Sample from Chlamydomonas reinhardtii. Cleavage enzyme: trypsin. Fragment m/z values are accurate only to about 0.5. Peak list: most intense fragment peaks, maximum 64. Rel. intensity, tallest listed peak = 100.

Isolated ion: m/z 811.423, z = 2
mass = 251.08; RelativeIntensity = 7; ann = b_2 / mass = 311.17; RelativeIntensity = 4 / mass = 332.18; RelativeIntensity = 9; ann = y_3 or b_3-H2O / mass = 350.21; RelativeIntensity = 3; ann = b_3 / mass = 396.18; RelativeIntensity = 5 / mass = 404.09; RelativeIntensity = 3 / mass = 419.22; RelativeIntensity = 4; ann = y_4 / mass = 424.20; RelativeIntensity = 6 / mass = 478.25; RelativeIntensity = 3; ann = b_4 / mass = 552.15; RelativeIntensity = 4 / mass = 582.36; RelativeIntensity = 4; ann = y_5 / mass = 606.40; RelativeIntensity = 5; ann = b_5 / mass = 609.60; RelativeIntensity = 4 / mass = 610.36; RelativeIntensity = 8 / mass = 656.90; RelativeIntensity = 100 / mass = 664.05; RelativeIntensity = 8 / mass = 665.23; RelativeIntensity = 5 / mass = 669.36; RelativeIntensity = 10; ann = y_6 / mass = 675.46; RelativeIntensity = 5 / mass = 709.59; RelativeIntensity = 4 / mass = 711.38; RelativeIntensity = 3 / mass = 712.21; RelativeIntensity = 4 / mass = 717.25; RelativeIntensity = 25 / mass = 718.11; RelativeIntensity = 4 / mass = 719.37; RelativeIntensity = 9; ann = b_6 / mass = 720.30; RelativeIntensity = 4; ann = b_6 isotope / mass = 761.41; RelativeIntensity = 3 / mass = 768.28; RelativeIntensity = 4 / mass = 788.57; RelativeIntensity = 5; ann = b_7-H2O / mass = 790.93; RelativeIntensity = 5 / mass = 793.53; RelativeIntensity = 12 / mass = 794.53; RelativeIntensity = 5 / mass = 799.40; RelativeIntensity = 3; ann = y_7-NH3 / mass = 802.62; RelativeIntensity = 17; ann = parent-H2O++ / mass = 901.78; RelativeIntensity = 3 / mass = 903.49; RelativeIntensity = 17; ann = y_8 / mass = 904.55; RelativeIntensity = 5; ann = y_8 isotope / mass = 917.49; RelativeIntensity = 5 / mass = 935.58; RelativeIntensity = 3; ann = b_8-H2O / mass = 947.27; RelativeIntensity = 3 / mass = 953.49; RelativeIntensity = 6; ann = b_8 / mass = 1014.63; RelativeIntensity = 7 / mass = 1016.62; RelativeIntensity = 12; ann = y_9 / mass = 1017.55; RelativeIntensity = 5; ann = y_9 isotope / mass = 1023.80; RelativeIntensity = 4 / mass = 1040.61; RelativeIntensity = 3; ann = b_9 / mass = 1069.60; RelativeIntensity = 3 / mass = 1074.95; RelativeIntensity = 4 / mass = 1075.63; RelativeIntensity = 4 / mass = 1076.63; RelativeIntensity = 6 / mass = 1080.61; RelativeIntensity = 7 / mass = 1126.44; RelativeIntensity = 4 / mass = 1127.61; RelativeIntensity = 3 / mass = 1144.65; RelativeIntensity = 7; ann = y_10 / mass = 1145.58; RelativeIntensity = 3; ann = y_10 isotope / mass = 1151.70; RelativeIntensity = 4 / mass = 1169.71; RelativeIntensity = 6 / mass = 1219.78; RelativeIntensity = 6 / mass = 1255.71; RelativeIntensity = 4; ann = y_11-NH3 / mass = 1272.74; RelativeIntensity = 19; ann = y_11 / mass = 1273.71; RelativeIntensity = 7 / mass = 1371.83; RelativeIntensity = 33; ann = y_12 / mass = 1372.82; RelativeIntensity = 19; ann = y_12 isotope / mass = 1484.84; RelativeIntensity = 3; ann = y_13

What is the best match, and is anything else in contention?
* HLVQQLSFSYSANK - 99%

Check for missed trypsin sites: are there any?
Count: 0.